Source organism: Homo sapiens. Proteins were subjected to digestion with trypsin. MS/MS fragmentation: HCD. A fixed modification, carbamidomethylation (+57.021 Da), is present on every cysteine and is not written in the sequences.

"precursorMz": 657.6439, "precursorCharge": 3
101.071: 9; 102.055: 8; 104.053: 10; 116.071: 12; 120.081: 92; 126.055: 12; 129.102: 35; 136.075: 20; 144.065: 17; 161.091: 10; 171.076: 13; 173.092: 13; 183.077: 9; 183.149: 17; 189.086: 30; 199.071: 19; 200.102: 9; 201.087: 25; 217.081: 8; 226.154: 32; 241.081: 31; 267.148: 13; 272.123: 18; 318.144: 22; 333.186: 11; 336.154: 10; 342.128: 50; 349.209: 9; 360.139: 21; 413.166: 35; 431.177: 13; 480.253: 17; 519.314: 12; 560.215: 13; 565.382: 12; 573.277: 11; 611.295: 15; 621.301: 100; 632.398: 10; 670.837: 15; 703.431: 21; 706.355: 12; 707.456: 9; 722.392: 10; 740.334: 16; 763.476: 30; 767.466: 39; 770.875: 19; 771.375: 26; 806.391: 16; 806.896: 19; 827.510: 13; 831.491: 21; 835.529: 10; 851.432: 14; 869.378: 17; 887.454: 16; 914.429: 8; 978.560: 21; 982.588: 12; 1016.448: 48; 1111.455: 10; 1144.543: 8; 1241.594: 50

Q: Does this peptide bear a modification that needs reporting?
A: Yes. Modification list: acetylation on the N-terminus.

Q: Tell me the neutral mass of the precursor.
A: M = (m/z − 1.00728) × 3 = 1969.910 Da.

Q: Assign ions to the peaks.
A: 333.186 (y3) | 480.253 (y4) | 611.295 (y5) | 740.334 (y6) | 869.378 (y7) | 1016.448 (y8) | 1144.543 (y9) | 1241.594 (y10) | 621.301 (y10²⁺) | 670.837 (y11²⁺) | 706.355 (y12²⁺) | 770.875 (y13²⁺) | 806.391 (y14²⁺) | 914.429 (y16²⁺) | 144.065 (b1) | 360.139 (b3) | 431.177 (b4) | 560.215 (b5) | 241.081 (b2-H2O) | 342.128 (b3-H2O) | 413.166 (b4-H2O) | 116.071 (a1) | 173.092 (internal TA) | 183.077 (internal AE-H2O) | 189.086 (internal DT-CO) | 199.071 (internal DT-H2O) | 201.087 (internal AE) | 217.081 (internal DT) | 226.154 (internal PK) | 272.123 (internal AEA) | 102.055 (Imm-E) | 104.053 (Imm-M) | 120.081 (Imm-F) | 771.375 (y13²⁺ iso1) | 806.896 (y14²⁺ iso1)

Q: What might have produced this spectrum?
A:
- [Acetyl]-TDTAEAVPKFEEMFASR - very strong